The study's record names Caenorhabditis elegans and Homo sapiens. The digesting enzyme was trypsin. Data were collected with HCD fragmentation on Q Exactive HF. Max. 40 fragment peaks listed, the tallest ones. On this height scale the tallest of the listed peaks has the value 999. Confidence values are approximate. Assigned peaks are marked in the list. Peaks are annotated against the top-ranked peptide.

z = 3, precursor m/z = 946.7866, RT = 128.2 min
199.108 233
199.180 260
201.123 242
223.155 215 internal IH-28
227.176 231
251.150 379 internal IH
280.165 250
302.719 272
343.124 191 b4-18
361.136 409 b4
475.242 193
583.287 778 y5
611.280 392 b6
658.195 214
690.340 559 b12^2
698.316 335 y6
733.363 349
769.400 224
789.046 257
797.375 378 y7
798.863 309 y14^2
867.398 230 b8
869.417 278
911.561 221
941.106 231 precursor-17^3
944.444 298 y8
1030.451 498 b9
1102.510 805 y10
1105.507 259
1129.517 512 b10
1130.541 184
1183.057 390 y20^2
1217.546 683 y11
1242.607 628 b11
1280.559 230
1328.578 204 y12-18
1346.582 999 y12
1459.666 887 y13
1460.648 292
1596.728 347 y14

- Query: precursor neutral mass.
  The value is 2837.338 Da, the product of (m/z − 1.00728) and 3.

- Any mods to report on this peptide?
  Nope.

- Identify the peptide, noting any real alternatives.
  SGDTIHQQYVLHLEDGTFVDSSFSR
Confidence in the match: secure
Other candidates: nothing close

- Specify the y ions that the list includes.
  y5, y6, y7, y8, y10, y11, y12, y13, y14 and y20.

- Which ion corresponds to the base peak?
  What appears at m/z 1346.582 is y12, namely the last 12 residues (EDGTFVDSSFSR), charge 1+.